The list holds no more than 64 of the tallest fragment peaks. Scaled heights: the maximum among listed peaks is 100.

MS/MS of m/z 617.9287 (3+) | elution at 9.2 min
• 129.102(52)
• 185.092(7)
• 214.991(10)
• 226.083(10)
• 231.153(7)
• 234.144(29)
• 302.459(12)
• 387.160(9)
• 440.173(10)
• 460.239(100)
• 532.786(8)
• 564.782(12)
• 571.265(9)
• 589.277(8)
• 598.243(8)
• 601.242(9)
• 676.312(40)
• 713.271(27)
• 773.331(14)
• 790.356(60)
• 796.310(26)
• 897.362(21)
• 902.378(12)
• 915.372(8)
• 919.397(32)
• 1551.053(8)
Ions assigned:
- 234.144: y2 +SK
- 460.239: y4 +PE
- 589.277: y5 +E
- 676.312: y6 +S
- 790.356: y7 +N
- 919.397: y8 +E
- 129.102: y1-H2O
- 571.265: y5-H2O
- 773.331: y7-NH3
- 902.378: y8-NH3
- 598.243: b6-H2O
- 713.271: b7-H2O
- 915.372: b9-H2O
Peptide: EGDDKADTTENSEPESK
Probability correct: 0.90
PTMs: none
Chemical formula: C72H114N20O37
Calculated monoisotopic mass: 1850.7654 Da
Bonds covered: 6 of 16
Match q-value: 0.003
Observed mass: 1850.764 Da
Order taken from the database: E1-T9, P14-E15, S16-K17

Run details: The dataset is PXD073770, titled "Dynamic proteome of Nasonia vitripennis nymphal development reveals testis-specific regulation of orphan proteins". Sample organism: Nasonia vitripennis. The digesting enzyme was trypsin. Mass spectrometer used: Q Exactive HF.